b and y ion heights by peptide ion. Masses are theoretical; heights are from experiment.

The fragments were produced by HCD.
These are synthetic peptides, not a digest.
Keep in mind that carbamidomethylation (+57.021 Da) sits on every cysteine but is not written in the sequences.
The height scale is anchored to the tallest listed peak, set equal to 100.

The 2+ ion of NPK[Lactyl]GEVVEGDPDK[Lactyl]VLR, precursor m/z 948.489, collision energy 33
[
175.119/19 [y1]
212.103/6 [b2]
412.219/27 [b3]
486.261/7 [y8++]
587.388/25 [y4]
598.283/15 [b5]
697.352/10 [b6]
799.467/100 [y6]
971.516/26 [y8]
1097.511/6 [b10]
1100.558/31 [y9]
1199.627/40 [y10]
1298.695/15 [y11]
1427.738/11 [y12]
1484.759/50 [y13]
]

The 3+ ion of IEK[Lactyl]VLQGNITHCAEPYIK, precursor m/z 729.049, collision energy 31
[
147.113/51 [y1]
222.129/1 [b3++]
243.134/43 [b2]
260.197/37 [y2]
423.260/6 [y3]
443.250/100 [b3]
520.313/64 [y4]
542.318/16 [b4]
701.843/1 [y12++]
768.896/1 [b13++]
833.417/7 [b14++]
880.423/42 [y7]
881.943/1 [b15++]
972.006/3 [y16++]
1067.609/1 [b9]
1402.678/2 [y12]
1665.827/1 [b14]
]

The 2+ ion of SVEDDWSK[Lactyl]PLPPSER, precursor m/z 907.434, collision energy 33
[
175.119/43 [y1]
187.108/15 [b2]
488.246/9 [y4]
546.204/7 [b5]
585.299/82 [y5]
795.436/100 [y7]
995.552/16 [y8]
1082.584/19 [y9]
1326.621/24 [b11]
]

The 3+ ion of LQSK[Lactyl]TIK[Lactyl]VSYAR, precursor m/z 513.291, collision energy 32
[
175.119/29 [y1]
242.150/16 [b2]
246.156/11 [y2]
248.629/1 [y4++]
265.153/1 [b4++]
315.676/3 [b5++]
329.182/4 [b3]
398.222/11 [y6++]
409.219/15 [y3]
472.277/3 [b7++]
496.251/100 [y4]
529.298/8 [b4]
595.320/93 [y5]
605.346/1 [y9++]
630.346/10 [b5]
682.377/1 [b11++]
743.430/13 [b6]
795.436/44 [y6]
908.520/3 [y7]
943.546/2 [b7]
1009.568/2 [y8]
1209.684/1 [y9]
]

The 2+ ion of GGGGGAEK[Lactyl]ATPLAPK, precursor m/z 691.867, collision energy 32
[
115.050/6 [b2]
147.113/31 [y1]
172.072/11 [b3]
229.093/9 [b4]
244.166/100 [y2]
286.115/2 [b5]
315.203/12 [y3]
357.152/15 [b6]
429.701/2 [b10++]
525.340/32 [y5]
549.314/6 [y10++]
570.288/12 [b13++]
606.335/2 [y12++]
626.387/15 [y6]
686.310/11 [b8]
697.424/26 [y7]
897.540/11 [y8]
955.448/1 [b11]
1026.583/14 [y9]
1068.532/1 [b12]
1139.569/7 [b13]
]

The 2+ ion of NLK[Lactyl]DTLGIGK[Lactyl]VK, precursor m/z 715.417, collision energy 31
[
147.113/82 [y1]
228.134/19 [b2]
246.181/29 [y2]
337.216/2 [y6++]
428.250/50 [b3]
446.297/8 [y3]
503.319/19 [y4]
543.277/8 [b4]
616.403/16 [y5]
642.364/9 [b11++]
673.424/100 [y6]
757.409/2 [b6]
786.508/3 [y7]
814.430/8 [b7]
887.556/61 [y8]
1002.583/79 [y9]
1202.699/42 [y10]
]

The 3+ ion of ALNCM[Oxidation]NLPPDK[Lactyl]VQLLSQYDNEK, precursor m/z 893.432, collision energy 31
[
147.113/69 [y1]
185.128/47 [b2]
276.155/20 [y2]
299.171/12 [b3]
390.198/24 [y3]
442.193/19 [y7++]
505.225/19 [y4]
619.307/2 [y10++]
668.289/49 [y5]
796.347/5 [y6]
826.412/4 [y13++]
833.364/2 [b7]
883.379/100 [y7]
923.465/34 [y15++]
930.417/5 [b8]
996.463/77 [y8]
1109.547/39 [y9]
1145.048/6 [b19++]
1237.606/2 [y10]
1336.674/12 [y11]
]

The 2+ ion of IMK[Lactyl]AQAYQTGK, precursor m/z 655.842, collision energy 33
[
147.113/12 [y1]
204.134/14 [y2]
245.132/18 [b2]
305.182/30 [y3]
433.241/21 [y4]
445.248/41 [b3]
533.780/11 [y9++]
596.304/29 [y5]
599.300/8 [y10++]
667.341/39 [y6]
795.400/38 [y7]
866.437/100 [y8]
1066.553/69 [y9]
1197.593/10 [y10]
]

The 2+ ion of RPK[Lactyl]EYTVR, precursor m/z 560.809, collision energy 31
[
175.119/100 [y1]
254.161/4 [b2]
274.187/8 [y2]
292.164/2 [b4++]
334.174/2 [y5++]
375.235/4 [y3]
424.219/9 [b6++]
434.232/2 [y6++]
454.277/13 [b3]
482.759/15 [y7++]
538.298/24 [y4]
583.320/17 [b4]
667.341/7 [y5]
746.383/13 [b5]
847.431/21 [b6]
867.457/7 [y6]
946.499/19 [b7]
964.510/25 [y7]
]